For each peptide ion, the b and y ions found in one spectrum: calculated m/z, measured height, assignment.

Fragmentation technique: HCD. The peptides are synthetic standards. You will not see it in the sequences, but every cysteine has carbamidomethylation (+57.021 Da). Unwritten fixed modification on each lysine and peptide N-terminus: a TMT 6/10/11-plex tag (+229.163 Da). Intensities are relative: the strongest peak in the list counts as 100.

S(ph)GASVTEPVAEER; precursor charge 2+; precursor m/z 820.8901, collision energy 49
• mz[930.453] = 2 <y8>
• mz[829.405] = 1 <y7>
• mz[700.362] = 21 <y6>
• mz[612.259] = 3 <b4>
• mz[525.227] = 6 <b3>
• mz[504.241] = 5 <y4>
• mz[454.190] = 2 <b2>
• mz[433.204] = 5 <y3>
• mz[397.169] = 6 <b1>
• mz[304.162] = 58 <y2>
• mz[175.119] = 100 <y1>

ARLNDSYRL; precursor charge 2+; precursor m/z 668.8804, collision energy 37
• mz[1049.558] = 9 <b7>
• mz[886.494] = 6 <b6>
• mz[880.452] = 7 <y7>
• mz[799.462] = 100 <b5>
• mz[767.368] = 8 <y6>
• mz[684.435] = 4 <b4>
• mz[653.325] = 5 <y5>
• mz[603.333] = 56 <b8++>
• mz[538.298] = 92 <y4>
• mz[525.282] = 6 <b7++>
• mz[457.308] = 11 <b2>
• mz[443.751] = 8 <b6++>
• mz[400.235] = 27 <b5++>
• mz[301.207] = 5 <b1>

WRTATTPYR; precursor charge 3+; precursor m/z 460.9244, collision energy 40
• mz[946.531] = 2 <b6>
• mz[845.483] = 2 <b5>
• mz[809.415] = 20 <y7>
• mz[708.367] = 16 <y6>
• mz[637.330] = 22 <y5>
• mz[603.827] = 6 <b8++>
• mz[572.351] = 1 <b2>
• mz[536.283] = 18 <y4>
• mz[522.295] = 3 <b7++>
• mz[483.262] = 4 <y8++>
• mz[473.769] = 32 <b6++>
• mz[435.235] = 62 <y3>
• mz[423.245] = 16 <b5++>
• mz[416.250] = 20 <b1>
• mz[372.721] = 5 <b4++>
• mz[338.182] = 13 <y2>
• mz[337.203] = 5 <b3++>
• mz[286.679] = 15 <b2++>
• mz[218.121] = 12 <y3++>
• mz[175.119] = 100 <y1>

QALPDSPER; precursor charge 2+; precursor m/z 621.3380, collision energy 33
• mz[1067.557] = 7 <b8>
• mz[884.447] = 13 <y8>
• mz[841.462] = 11 <b6>
• mz[813.410] = 5 <y7>
• mz[754.430] = 68 <b5>
• mz[700.326] = 14 <y6>
• mz[542.350] = 38 <b3>
• mz[488.246] = 100 <y4>
• mz[429.266] = 19 <b2>
• mz[401.214] = 3 <y3>
• mz[358.229] = 17 <b1>
• mz[175.119] = 20 <y1>

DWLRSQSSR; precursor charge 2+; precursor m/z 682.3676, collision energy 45
• mz[887.494] = 6 <b5>
• mz[644.361] = 30 <b3>
• mz[595.312] = 8 <b8++>
• mz[564.274] = 25 <y5>
• mz[531.276] = 53 <b2>
• mz[510.273] = 44 <y8++>
• mz[477.242] = 6 <y4>
• mz[400.734] = 9 <b4++>
• mz[349.183] = 11 <y3>
• mz[345.197] = 94 <b1>
• mz[262.151] = 11 <y2>
• mz[175.119] = 100 <y1>

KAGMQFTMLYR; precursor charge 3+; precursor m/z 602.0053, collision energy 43
• mz[1222.702] = 1 <b7>
• mz[1217.581] = 9 <y10>
• mz[1146.543] = 4 <y9>
• mz[1121.654] = 1 <b6>
• mz[1089.522] = 2 <y8>
• mz[974.586] = 4 <b5>
• mz[958.482] = 5 <y7>
• mz[846.527] = 6 <b4>
• mz[830.423] = 10 <y6>
• mz[815.448] = 3 <b10++>
• mz[733.917] = 1 <b9++>
• mz[715.487] = 5 <b3>
• mz[683.354] = 12 <y5>
• mz[677.375] = 7 <b8++>
• mz[658.465] = 1 <b2>
• mz[611.855] = 48 <b7++>
• mz[587.428] = 6 <b1>
• mz[582.307] = 12 <y4>
• mz[561.331] = 48 <b6++>
• mz[487.797] = 91 <b5++>
• mz[451.266] = 10 <y3>
• mz[423.767] = 34 <b4++>
• mz[358.247] = 41 <b3++>
• mz[338.182] = 15 <y2>
• mz[329.736] = 13 <b2++>
• mz[294.218] = 20 <b1++>
• mz[175.119] = 100 <y1>

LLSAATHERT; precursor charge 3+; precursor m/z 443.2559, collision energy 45
• mz[872.422] = 2 <y8>
• mz[785.390] = 2 <y7>
• mz[714.353] = 5 <y6>
• mz[685.445] = 6 <b5>
• mz[643.316] = 12 <y5>
• mz[614.407] = 27 <b4>
• mz[543.370] = 80 <b3>
• mz[542.268] = 36 <y4>
• mz[456.338] = 68 <b2>
• mz[405.209] = 30 <y3>
• mz[343.254] = 100 <b1>
• mz[322.162] = 2 <y5++>
• mz[276.167] = 18 <y2>
• mz[271.638] = 22 <y4++>
• mz[120.066] = 1 <y1>

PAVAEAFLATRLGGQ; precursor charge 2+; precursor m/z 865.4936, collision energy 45
• mz[1403.764] = 4 <y14>
• mz[1233.659] = 5 <y12>
• mz[1162.621] = 5 <y11>
• mz[1033.579] = 15 <y10>
• mz[1028.598] = 8 <b8>
• mz[962.542] = 5 <y9>
• mz[915.514] = 36 <b7>
• mz[815.473] = 5 <y8>
• mz[768.445] = 75 <b6>
• mz[702.389] = 8 <y7>
• mz[697.408] = 62 <b5>
• mz[631.352] = 10 <y6>
• mz[568.366] = 34 <b4>
• mz[530.305] = 11 <y5>
• mz[497.328] = 53 <b3>
• mz[398.260] = 100 <b2>
• mz[374.203] = 6 <y4>
• mz[327.223] = 7 <b1>
• mz[261.119] = 8 <y3>
• mz[204.098] = 11 <y2>
• mz[147.076] = 22 <y1>

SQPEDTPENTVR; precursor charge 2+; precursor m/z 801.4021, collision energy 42
• mz[1427.685] = 3 <b11>
• mz[1328.617] = 2 <b10>
• mz[1285.602] = 2 <y11>
• mz[1227.569] = 2 <b9>
• mz[1157.543] = 19 <y10>
• mz[1113.526] = 7 <b8>
• mz[1060.491] = 3 <y9>
• mz[931.448] = 10 <y8>
• mz[887.431] = 26 <b6>
• mz[816.421] = 69 <y7>
• mz[786.383] = 62 <b5>
• mz[715.373] = 26 <y6>
• mz[671.356] = 17 <b4>
• mz[618.321] = 2 <y5>
• mz[489.278] = 38 <y4>
• mz[445.261] = 96 <b2>
• mz[375.235] = 9 <y3>
• mz[317.202] = 100 <b1>
• mz[274.187] = 16 <y2>
• mz[175.119] = 78 <y1>

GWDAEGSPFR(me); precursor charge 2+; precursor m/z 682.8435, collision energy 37
• mz[1176.552] = 7 <b9>
• mz[1078.495] = 6 <y9>
• mz[1029.484] = 2 <b8>
• mz[932.431] = 44 <b7>
• mz[892.416] = 11 <y8>
• mz[845.399] = 30 <b6>
• mz[788.378] = 33 <b5>
• mz[777.389] = 64 <y7>
• mz[706.352] = 7 <y6>
• mz[659.335] = 32 <b4>
• mz[588.298] = 100 <b3>
• mz[577.309] = 44 <y5>
• mz[520.288] = 6 <y4>
• mz[473.271] = 18 <b2>
• mz[433.256] = 17 <y3>
• mz[336.203] = 1 <y2>
• mz[287.192] = 37 <b1>
• mz[189.135] = 87 <y1>

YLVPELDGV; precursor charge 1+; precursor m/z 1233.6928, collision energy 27
• mz[1116.614] = 2 <b8>
• mz[1059.592] = 20 <b7>
• mz[944.565] = 8 <b6>
• mz[841.467] = 1 <y8>
• mz[831.481] = 8 <b5>
• mz[728.383] = 3 <y7>
• mz[629.314] = 17 <y6>
• mz[605.386] = 100 <b3>
• mz[506.318] = 25 <b2>
• mz[393.234] = 7 <b1>

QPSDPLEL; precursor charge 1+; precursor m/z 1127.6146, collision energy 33
• mz[996.520] = 9 <b7>
• mz[867.477] = 6 <b6>
• mz[770.393] = 12 <y7>
• mz[754.393] = 2 <b5>
• mz[657.341] = 100 <b4>
• mz[586.308] = 1 <y5>
• mz[542.314] = 6 <b3>
• mz[471.281] = 11 <y4>
• mz[455.282] = 2 <b2>
• mz[358.229] = 63 <b1>
• mz[261.145] = 1 <y2>

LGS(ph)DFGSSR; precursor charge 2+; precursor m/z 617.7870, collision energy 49
• mz[682.301] = 4 <b4>
• mz[668.300] = 4 <y6>
• mz[553.273] = 100 <y5>
• mz[406.204] = 15 <y4>
• mz[400.276] = 20 <b2>
• mz[349.183] = 6 <y3>
• mz[343.254] = 36 <b1>
• mz[262.151] = 16 <y2>
• mz[175.119] = 100 <y1>

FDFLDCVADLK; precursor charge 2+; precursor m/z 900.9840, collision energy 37
• mz[1425.692] = 9 <b10>
• mz[1424.729] = 5 <y10>
• mz[1312.608] = 34 <b9>
• mz[1309.702] = 11 <y9>
• mz[1197.581] = 8 <b8>
• mz[1162.634] = 7 <y8>
• mz[1126.544] = 12 <b7>
• mz[1049.550] = 15 <y7>
• mz[1027.476] = 22 <b6>
• mz[934.523] = 26 <y6>
• mz[867.445] = 60 <b5>
• mz[774.492] = 9 <y5>
• mz[752.418] = 19 <b4>
• mz[675.424] = 24 <y4>
• mz[639.334] = 32 <b3>
• mz[604.387] = 21 <y3>
• mz[492.266] = 90 <b2>
• mz[489.360] = 100 <y2>
• mz[377.239] = 19 <b1>
• mz[376.276] = 42 <y1>